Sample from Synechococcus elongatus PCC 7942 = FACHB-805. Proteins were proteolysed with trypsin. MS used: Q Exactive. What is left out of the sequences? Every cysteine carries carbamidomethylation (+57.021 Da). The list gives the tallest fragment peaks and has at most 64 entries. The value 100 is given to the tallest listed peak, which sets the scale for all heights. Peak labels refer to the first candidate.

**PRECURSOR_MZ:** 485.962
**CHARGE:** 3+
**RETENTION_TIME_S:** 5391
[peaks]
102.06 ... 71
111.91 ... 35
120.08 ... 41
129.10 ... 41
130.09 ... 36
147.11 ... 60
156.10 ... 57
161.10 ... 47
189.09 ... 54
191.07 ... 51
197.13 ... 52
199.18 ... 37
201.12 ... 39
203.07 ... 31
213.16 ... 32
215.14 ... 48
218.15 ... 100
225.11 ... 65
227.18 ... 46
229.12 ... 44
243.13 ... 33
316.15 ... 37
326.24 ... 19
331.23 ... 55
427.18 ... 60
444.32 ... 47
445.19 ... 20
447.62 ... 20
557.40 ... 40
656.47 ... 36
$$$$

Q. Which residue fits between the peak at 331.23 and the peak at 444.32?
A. The spacing of 113.09 matches leucine or isoleucine (L/I), whose residue mass is 113.08.

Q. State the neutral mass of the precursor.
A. 1454.864 Da. Working: subtract the proton mass 1.00728 from the m/z, then multiply by 3.

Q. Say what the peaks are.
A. y1 +K (147.11), y2 +A (218.15), y3 +L (331.23), y4 +L (444.32), y5 +L (557.40), y6 +V (656.47), b2 +EL (243.13), b4 +SD (445.19), y1-H2O (129.10), y1-NH3 (130.09), y2-NH3 (201.12), b4-H2O (427.18), a1 (102.06), a2 (215.14), int. LL-CO (199.18), int. SD (203.07), int. VL (213.16), int. LL (227.18), int. DL (229.12), int. LSD (316.15), int. VLL (326.24)

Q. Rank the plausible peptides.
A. ELSDLLEVLLLAK
Match confidence: firm
Lower-ranked matches: n/a

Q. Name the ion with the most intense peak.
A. The identity of the m/z 218.15 peak is y2: the last 2 residues (AK), charge 1+.

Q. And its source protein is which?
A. Phosphoenolpyruvate carboxylase (ppc, P06516, Synechococcus sp.), residues 622 to 634 (not unique: other genes encoding it, 1).